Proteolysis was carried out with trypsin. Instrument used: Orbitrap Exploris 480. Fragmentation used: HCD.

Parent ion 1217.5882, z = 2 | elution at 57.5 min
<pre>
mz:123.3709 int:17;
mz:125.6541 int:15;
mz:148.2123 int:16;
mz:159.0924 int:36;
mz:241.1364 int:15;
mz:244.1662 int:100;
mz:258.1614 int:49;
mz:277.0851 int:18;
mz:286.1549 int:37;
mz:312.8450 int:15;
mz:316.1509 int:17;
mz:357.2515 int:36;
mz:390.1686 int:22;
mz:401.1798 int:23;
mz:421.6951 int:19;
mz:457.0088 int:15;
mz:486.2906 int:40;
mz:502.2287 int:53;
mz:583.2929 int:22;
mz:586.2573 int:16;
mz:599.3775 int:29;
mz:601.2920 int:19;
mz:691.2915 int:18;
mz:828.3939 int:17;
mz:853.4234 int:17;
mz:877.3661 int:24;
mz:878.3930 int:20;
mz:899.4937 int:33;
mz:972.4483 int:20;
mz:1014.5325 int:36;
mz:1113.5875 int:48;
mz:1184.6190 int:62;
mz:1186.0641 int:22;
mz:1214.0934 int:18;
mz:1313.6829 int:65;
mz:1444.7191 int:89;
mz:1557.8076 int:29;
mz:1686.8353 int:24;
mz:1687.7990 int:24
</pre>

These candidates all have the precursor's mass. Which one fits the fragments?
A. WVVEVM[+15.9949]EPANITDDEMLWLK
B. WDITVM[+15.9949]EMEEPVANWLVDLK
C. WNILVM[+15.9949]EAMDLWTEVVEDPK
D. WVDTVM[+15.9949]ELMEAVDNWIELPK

Answer: D
b and y ion matches: 1 for A, 0 for B, 1 for C and 17 for D.

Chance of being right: 0.99
Interpreted peaks: y2 = 244.1662 | y3 = 357.2515 | y4 = 486.2906 | y5 = 599.3775 | y7 = 899.4937 | y8 = 1014.5325 | y9 = 1113.5875 | y10 = 1184.6190 | y11 = 1313.6829 | y12 = 1444.7191 | y13 = 1557.8076 | y14 = 1686.8353 | b2 = 286.1549 | b3 = 401.1798 | b4 = 502.2287 | b5 = 601.2920 | b7 = 877.3661 | b5-H2O = 583.2929 | b8-H2O = 972.4483 | a2 = 258.1614 | M[+15.9949]E internal = 277.0851 | VDT internal = 316.1509 | M[+15.9949]EL internal = 390.1686 | Imm-W = 159.0924